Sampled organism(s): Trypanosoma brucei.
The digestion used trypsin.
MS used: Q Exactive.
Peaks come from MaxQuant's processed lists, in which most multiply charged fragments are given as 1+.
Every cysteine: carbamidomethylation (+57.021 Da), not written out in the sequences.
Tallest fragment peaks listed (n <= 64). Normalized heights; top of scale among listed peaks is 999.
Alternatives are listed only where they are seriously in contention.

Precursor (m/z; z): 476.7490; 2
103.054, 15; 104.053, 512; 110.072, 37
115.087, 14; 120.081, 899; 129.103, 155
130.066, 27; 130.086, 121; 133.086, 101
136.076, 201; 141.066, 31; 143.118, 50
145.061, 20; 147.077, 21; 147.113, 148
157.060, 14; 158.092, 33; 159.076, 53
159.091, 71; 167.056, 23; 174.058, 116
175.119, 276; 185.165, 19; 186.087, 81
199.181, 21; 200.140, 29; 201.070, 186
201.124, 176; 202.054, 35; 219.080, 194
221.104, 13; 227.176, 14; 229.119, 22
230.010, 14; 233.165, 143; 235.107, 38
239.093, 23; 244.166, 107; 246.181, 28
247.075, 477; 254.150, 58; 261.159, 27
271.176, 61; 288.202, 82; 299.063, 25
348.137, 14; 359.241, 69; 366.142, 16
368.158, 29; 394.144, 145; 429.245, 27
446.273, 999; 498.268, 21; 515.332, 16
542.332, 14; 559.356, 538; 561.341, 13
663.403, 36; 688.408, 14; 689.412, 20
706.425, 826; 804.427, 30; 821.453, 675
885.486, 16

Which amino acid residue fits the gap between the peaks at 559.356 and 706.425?
The interval measures 147.069 and matches phenylalanine (F), residue mass 147.068.

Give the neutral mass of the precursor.
951.483 Da [(m/z − 1.00728) × 2].

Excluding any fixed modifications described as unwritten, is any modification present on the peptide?
No modification to report.

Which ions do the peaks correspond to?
{"175.119": "y1+", "288.202": "y2+", "359.241": "y3+", "446.273": "y4+", "559.356": "y5+", "706.425": "y6+", "821.453": "y7+", "247.075": "b2+", "394.144": "b3+", "158.092": "y1-NH3+", "271.176": "y2-NH3+", "429.245": "y4-NH3+", "542.332": "y5-NH3+", "804.427": "y7-NH3+", "219.080": "a2+", "141.066": "internal SA-H2O", "159.076": "internal SA", "201.124": "internal LS", "233.165": "internal FL-CO", "261.159": "internal FL", "104.053": "imm(M)", "120.081": "imm(F)"}

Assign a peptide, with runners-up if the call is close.
MDFLSALR
How sure: very high

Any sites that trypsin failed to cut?
No missed cleavages.